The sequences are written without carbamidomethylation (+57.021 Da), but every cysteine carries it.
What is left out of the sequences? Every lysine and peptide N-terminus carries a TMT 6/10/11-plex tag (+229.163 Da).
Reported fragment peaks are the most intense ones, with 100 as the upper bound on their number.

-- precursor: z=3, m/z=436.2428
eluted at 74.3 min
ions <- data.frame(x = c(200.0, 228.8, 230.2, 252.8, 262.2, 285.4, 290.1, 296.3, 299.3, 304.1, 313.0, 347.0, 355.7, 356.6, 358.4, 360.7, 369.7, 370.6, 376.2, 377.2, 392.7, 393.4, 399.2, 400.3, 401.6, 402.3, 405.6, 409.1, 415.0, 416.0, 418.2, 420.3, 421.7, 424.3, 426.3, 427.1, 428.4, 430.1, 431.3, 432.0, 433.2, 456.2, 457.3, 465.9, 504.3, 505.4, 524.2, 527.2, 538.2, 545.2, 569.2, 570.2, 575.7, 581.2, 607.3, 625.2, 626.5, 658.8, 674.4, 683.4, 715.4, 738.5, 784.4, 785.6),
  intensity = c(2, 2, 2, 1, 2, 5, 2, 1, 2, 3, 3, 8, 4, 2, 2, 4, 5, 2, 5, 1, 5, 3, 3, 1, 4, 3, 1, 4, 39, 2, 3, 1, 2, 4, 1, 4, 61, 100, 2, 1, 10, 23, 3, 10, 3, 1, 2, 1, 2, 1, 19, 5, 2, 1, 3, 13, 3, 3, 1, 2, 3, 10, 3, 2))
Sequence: FM(+15.99)TLLGHSR (99%)
PTMs: oxidation on M2
Monoisotopic mass: 1305.7066 Da
Mass error: -0.0 ppm
Cleavages seen: 7 of 8
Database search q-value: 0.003
Protein match: 2-oxoglutarate dehydrogenase-like, mitochondrial (Ogdhl, E9Q7L0)
Residues: 978-986
Species: Mus musculus
Observed mass: 1305.707 Da
Peak identities: y2 at 262.2 | y3 at 399.2 | y4 at 456.2 | y5 at 569.2 | y8^2 at 465.9 | b2 at 524.2 | b3 at 625.2 | b4 at 738.5 | b4^2 at 369.7 | b3-H2O at 607.3 | parent-H2O^3 at 430.1 | y3 M+1 at 400.3 | y4 M+1 at 457.3 | y5 M+1 at 570.2

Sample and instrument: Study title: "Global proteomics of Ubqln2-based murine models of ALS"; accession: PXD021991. Species in the dataset: Homo sapiens and Mus musculus. Experimental condition: material: hippocampus; tmt channels: Ubqln2 knockout and wild type littermates mixed; method: TMT10-plex SPS-MS3, Orbitrap Fusion; fraction: 3. Proteins were proteolysed with trypsin. Fragmentation type: CID. Fragment masses are of low resolution, good to about 0.5 m/z.